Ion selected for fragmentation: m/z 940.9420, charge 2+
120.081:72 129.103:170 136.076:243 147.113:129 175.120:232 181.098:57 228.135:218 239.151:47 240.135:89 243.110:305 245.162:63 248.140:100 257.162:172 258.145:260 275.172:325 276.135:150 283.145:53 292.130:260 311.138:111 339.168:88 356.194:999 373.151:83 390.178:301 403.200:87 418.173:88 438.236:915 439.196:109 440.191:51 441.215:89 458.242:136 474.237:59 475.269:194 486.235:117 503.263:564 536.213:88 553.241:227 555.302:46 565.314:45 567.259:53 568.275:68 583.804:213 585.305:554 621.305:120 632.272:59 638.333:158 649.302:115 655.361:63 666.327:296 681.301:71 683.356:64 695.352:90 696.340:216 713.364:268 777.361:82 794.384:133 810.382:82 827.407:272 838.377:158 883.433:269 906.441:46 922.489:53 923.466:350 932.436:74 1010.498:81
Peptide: DGVQEADRPEEGFYIR (prob. 90%)
Modified residues: none; Calculated monoisotopic mass: 1879.8701 Da; Error: -0.3 ppm; Cleavages seen: 5 of 15; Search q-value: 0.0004; Measured neutral mass: 1879.869 Da
Interpreted peaks: y15 2+ (883.433); immonium Y (136.076); y1 (175.120); y9 2+ (583.804); y5-NH3 (638.333); y8 (1010.498); parent-NH3 2+ (932.436); immonium F (120.081); y5 (655.361)

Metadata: Protein cleavage by trypsin. Precursors were fragmented using HCD.